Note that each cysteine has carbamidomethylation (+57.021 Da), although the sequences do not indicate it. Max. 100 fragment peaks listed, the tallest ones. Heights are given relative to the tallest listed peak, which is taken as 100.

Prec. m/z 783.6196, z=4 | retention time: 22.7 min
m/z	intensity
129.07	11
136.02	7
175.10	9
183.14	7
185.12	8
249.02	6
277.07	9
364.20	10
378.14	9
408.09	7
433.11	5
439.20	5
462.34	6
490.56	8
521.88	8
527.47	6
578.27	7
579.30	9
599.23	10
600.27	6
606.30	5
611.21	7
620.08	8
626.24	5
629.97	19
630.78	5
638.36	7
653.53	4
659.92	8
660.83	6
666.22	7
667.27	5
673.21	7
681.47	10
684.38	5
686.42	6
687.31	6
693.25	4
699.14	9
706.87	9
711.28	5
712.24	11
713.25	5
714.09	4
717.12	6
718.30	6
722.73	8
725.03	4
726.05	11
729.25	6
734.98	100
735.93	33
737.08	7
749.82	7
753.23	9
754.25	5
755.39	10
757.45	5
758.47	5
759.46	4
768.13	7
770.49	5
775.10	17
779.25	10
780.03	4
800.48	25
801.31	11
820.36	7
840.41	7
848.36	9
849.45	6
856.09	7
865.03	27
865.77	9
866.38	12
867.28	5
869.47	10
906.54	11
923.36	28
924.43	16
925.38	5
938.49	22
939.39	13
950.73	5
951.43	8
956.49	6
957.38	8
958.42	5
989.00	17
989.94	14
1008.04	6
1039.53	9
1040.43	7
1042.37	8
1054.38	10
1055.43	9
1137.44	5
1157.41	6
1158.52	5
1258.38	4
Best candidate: ILHSQSSLGMTTM[Oxidation]EMPLTDSDKLCTYR
Reliability: 0.95
Calculated mass: 3130.4443 Da | Intensity explained: 44% | Backbone bonds with an ion: 20 of 26 | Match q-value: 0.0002 | Precursor neutral mass: 3130.449 Da
Marked peaks: y1 = 175.10, y3 = 439.20, y4 = 599.23, y5 = 712.24, y6 = 840.41, y8 = 1042.37, y9 = 1157.41, y10^2 = 629.97, y12^2 = 734.98, y13^2 = 800.48, y14^2 = 865.03, y15^2 = 938.49, y16^2 = 989.00, y17^2 = 1039.53, b3 = 364.20, b5 = 579.30, b6 = 666.22, b7 = 753.23, b8 = 866.38, b9 = 923.36, b10 = 1054.38, b8-18 = 848.36, parent-18^4 = 779.25, imm Y = 136.02, y5+i = 713.25, b7+i = 754.25, b8+i = 867.28, b9+i = 924.43, y9+i = 1158.52

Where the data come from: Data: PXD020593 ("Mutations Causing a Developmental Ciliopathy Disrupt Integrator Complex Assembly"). Organisms in this study: Drosophila melanogaster and Homo sapiens. enzyme=trypsin. Source instrument: Orbitrap Fusion. Fragment m/z values are accurate only to about 0.5.